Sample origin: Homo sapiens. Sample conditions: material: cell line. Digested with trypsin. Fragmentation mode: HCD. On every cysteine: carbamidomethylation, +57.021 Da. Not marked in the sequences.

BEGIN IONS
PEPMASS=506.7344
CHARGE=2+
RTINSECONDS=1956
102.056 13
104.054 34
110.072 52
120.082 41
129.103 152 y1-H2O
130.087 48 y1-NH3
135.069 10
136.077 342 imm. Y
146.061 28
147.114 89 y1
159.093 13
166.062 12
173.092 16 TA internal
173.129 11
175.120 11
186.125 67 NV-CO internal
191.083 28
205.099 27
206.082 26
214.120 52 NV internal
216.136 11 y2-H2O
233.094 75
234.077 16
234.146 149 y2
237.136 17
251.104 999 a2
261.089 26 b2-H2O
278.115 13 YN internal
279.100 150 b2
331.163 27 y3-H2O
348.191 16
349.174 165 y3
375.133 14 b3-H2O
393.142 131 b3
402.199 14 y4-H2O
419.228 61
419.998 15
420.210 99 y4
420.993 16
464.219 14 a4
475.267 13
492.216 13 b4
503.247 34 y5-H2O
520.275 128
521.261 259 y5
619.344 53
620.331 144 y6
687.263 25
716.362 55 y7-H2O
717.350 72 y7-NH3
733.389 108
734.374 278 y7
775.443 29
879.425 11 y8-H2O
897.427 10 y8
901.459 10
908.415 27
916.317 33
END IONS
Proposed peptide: DYNVTAN(+0.98)SK [very strong]
Molecular formula: C42H65N11O18; Theoretical neutral mass: 1011.4509 Da; Precursor mass error: +3.3 ppm; Share of listed intensity explained: 78%; Bonds covered: 8 of 8; Source protein: L-lactate dehydrogenase A chain (LDHA, P00338); Position in protein: 82-90; Species: Homo sapiens; Precursor neutral mass: 1011.454 Da